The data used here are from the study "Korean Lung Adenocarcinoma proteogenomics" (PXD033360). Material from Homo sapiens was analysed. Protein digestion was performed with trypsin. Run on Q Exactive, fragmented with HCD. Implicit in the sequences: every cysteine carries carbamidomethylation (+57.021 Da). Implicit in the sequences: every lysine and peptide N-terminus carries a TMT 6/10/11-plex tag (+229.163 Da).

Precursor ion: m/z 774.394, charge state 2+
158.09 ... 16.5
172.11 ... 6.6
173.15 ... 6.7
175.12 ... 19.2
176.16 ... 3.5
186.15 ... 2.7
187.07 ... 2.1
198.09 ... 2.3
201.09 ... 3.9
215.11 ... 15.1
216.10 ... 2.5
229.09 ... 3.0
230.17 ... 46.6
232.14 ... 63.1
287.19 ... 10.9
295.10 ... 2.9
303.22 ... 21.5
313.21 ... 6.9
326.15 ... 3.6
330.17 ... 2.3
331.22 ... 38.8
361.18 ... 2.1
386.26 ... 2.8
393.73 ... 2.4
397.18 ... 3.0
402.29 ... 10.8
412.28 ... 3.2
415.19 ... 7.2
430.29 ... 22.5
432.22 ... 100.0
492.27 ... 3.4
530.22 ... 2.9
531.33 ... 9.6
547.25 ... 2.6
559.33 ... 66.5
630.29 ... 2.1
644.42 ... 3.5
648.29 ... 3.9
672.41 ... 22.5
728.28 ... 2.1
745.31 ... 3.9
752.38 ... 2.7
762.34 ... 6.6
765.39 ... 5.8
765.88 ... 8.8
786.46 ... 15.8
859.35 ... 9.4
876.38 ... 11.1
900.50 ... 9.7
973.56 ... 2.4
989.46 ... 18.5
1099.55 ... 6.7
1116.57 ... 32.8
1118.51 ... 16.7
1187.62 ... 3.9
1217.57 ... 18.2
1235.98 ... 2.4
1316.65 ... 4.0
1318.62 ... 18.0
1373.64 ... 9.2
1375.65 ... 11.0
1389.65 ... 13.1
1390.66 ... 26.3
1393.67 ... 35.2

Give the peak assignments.
175.12  y1 +R
232.14  y2 +G
361.18  y3 +E
432.22  y4 +A
547.25  y5 +D
648.29  y6 +T
762.34  y7 +N
876.38  y8 +N
989.46  y9 +I
1118.51  y10 +E
1217.57  y11 +V
331.22  b1 +T
430.29  b2 +V
559.33  b3 +E
672.41  b4 +I
786.46  b5 +N
900.50  b6 +N
1116.57  b8 +TD
1187.62  b9 +A
1316.65  b10 +E
158.09  y1-NH3
215.11  y2-NH3
415.19  y4-NH3
530.22  y5-NH3
630.29  y6-H2O
745.31  y7-NH3
859.35  y8-NH3
412.28  b2-H2O
1099.55  b8-NH3
303.22  a1
402.29  a2
531.33  a3
644.42  a4
765.39  p-H2O(2+)
765.88  p-NH3(2+)
187.07  DA internal
198.09  NT-H2O internal
201.09  AE internal
216.10  NT internal
229.09  NN internal
230.17  cleaved tag

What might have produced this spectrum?
TVEINNTDAEGR (0.99)

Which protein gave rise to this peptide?
Probable aminopeptidase NPEPL1 (NPEPL1, Q8NDH3), residues 335 to 346.

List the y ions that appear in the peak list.
y1, y2, y3, y4, y5, y6, y7, y8, y9, y10 and y11.

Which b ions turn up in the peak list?
b1, b2, b3, b4, b5, b6, b8, b9 and b10.

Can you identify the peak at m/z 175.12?
m/z 175.12 represents y1, namely the last residue (R), charge 1+.